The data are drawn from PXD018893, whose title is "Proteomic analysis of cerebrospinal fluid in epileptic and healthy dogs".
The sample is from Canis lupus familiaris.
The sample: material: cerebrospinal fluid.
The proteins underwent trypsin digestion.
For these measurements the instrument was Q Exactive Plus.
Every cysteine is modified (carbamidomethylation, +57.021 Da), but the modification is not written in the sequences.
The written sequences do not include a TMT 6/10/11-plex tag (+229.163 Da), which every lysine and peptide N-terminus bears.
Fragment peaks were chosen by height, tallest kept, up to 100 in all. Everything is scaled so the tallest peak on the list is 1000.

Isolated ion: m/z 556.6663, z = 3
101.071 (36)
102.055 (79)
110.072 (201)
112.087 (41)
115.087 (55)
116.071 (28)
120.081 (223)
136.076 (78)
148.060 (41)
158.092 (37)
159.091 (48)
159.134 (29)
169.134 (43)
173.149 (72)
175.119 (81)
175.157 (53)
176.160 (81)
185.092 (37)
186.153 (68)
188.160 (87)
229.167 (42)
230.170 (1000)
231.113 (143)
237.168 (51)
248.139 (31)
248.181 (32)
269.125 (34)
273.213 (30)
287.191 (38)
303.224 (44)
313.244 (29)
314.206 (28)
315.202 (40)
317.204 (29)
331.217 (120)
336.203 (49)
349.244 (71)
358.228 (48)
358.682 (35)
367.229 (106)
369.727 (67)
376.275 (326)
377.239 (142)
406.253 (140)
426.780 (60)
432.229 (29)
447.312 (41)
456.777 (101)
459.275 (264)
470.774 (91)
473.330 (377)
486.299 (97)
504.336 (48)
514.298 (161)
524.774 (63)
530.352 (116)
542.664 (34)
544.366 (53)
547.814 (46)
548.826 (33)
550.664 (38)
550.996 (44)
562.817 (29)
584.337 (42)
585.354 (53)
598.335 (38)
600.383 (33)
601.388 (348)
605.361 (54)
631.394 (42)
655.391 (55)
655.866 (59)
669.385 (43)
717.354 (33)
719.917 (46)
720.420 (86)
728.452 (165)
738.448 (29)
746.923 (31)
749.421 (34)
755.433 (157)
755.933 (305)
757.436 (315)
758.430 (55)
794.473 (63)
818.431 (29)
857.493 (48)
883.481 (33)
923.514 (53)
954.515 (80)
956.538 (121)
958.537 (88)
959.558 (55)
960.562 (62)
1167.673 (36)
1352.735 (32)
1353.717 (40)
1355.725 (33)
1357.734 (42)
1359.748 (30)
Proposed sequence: TQPVREPSAPK
Confidence: 0.99
Modifications: only the fixed ones
Elemental formula: C68[13C]8H128N18[15N]2O21
Calculated monoisotopic mass: 1666.9772 Da
Precursor mass error: -0.1 ppm
Explained intensity: 38%
Cleavages seen: 9 of 10
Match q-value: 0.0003
Observed mass: 1666.977 Da
Stretches of unproven order: P3-V4
Peak identities:
101.071  imm Q
102.055  imm E
112.087  imm R-NH3
230.170  intact tag
237.168  y2^2+
303.224  a1
331.217  b1
376.275  y1
406.253  b5^2+
459.275  b2
470.774  b6^2+
473.330  y2
544.366  y3
550.664  prec-H2O^3+
550.996  prec-H2O^3+ isotope
562.817  b8^2+
598.335  b9^2+
605.361  y9^2+
631.394  y4
655.391  b4
669.385  y10^2+
728.452  y5
794.473  b5-NH3
857.493  y6
923.514  b6-NH3